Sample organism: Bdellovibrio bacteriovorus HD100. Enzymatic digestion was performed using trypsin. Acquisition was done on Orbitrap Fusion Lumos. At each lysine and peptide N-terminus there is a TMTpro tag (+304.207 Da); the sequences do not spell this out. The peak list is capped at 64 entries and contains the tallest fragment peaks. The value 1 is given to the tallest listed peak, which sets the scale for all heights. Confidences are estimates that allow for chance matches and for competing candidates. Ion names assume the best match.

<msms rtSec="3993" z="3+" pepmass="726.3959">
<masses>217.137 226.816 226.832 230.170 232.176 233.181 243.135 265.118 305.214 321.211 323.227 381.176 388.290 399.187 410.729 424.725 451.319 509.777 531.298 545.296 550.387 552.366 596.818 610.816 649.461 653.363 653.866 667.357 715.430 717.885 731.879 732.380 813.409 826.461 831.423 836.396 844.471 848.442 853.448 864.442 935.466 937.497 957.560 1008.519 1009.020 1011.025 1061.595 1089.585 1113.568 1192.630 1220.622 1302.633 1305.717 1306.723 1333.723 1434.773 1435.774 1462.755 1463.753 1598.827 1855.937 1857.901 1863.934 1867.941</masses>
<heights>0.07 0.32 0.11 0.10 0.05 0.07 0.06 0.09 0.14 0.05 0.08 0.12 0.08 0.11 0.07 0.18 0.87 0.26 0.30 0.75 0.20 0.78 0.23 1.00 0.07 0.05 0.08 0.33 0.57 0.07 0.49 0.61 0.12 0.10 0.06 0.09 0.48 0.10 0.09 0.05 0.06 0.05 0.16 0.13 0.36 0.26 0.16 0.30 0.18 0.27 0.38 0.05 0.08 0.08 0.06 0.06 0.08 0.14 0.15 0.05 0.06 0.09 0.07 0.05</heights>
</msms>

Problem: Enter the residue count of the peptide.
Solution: 13 residues.

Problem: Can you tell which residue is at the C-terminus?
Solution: The residue is lysine (K).

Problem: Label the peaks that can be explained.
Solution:
ion	m/z
y1 +K	451.319
y2 +T	552.366
y3 +Y	715.430
y4 +E	844.471
y5 +I	957.560
b4	848.442
b4++	424.725
b6++ +IG	509.777
b7 +A	1089.585
b7++	545.296
b8 +M	1220.622
b8++	610.816
b9++ +I	667.357
b10 +E	1462.755
b10++	731.879
b11++ +Y	813.409
y4-H2O	826.461
b4-NH3	831.423
a7	1061.595
a8	1192.630
int(EI)	243.135
int(YT)	265.118
tag ion	305.214
b10++ M+1	732.380
b10 M+1	1463.753

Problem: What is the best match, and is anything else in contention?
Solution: REEEIGAMIEYTK (prob. 99%)

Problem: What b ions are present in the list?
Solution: b4, b6, b7, b8, b9, b10 and b11.

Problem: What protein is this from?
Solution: Hydrolase, alpha/beta fold family (Bd2417, Q6MKH5), residues 155 to 167.

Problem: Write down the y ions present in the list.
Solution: y1, y2, y3, y4 and y5.

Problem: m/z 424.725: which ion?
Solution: Peak m/z 424.725 -> b4++: the first 4 residues (REEE), charge 2+.